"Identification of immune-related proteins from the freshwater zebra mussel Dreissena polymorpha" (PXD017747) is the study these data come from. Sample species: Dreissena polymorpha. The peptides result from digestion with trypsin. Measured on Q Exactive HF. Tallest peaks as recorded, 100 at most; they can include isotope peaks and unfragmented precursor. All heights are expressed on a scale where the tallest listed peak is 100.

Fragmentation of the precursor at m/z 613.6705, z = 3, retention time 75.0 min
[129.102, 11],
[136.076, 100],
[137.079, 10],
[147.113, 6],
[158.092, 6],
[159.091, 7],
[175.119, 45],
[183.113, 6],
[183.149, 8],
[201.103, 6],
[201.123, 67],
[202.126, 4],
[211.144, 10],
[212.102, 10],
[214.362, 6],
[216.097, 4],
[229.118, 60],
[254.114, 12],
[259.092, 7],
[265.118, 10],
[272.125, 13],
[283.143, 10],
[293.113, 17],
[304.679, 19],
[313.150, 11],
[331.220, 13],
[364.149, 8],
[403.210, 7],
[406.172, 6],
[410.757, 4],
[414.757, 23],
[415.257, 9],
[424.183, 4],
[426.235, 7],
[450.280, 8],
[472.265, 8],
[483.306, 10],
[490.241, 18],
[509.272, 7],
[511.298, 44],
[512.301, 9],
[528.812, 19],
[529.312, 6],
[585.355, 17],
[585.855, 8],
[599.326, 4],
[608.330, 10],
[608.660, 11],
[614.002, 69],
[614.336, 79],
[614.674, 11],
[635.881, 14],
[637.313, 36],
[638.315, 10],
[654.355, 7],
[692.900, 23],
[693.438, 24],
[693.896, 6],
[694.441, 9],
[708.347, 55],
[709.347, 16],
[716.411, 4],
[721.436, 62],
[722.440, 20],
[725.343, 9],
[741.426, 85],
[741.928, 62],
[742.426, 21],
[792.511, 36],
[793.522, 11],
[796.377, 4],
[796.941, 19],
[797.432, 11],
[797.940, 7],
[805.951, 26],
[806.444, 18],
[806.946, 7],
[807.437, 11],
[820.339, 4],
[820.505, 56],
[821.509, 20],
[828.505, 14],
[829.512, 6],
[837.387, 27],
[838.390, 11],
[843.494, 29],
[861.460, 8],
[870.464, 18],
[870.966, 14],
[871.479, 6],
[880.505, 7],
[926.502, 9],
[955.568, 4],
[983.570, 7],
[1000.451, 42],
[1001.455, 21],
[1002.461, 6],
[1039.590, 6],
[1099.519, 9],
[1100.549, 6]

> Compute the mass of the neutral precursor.
Result 1837.990 Da; calc: (m/z − 1.00728) × 3.

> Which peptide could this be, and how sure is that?
* VEEPNTLIDLALAERR (99%)

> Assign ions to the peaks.
741.426 (y13^2+); 201.123 (a2); 741.928 (y13^2+ iso1); 229.118 (b2); 175.119 (y1); 805.951 (y14^2+); 692.900 (y12^2+); 414.757 (y7^2+); 742.426 (y13^2+ iso2); 796.941 (y14-18^2+); 528.812 (y9^2+); 870.464 (y15^2+); 585.355 (y10^2+); 828.505 (y7); 635.881 (y11^2+); 870.966 (y15^2+ iso1); 331.220 (y2); 313.150 (internal PNT); 797.432 (y14-17^2+); 926.502 (y8-17); 415.257 (y7^2+ iso1); 472.265 (y8^2+); 585.855 (y10^2+ iso1); 861.460 (y15-18^2+); 426.235 (internal PNTL); 797.940 (y14-17^2+ iso1); 158.092 (y1-17); 529.312 (y9^2+ iso1); 1039.590 (y9-17); 829.512 (y7 iso1); 202.126 (a2 iso1)